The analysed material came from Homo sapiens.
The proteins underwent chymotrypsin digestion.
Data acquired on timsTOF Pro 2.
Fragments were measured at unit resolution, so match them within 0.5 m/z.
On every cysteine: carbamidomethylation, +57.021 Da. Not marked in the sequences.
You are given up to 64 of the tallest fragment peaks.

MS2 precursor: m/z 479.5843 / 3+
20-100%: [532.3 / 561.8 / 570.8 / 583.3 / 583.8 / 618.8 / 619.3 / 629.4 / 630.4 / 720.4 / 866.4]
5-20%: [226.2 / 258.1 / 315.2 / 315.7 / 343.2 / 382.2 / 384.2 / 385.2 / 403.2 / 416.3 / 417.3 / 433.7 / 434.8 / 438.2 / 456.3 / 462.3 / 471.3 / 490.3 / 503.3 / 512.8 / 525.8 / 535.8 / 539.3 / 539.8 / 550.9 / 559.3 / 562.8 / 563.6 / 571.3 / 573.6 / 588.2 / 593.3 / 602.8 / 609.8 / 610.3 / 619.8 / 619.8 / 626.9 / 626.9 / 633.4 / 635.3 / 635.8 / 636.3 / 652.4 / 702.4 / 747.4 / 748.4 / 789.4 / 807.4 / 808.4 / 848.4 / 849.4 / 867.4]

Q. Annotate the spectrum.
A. y7^2+ at 385.2; y4 at 416.3; y8^2+ at 433.7; y9^2+ at 490.3; y5 at 503.3; y10^2+ at 525.8; b11-H2O^2+ at 550.9; b6 at 571.3; y11^2+ at 583.3; y12^2+ at 618.8; y8-H2O at 848.4; y8 at 866.4; y8 isotope at 867.4

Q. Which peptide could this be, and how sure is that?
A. SLADALPEHSPAKT
Conf.: 99%
Could also be: none close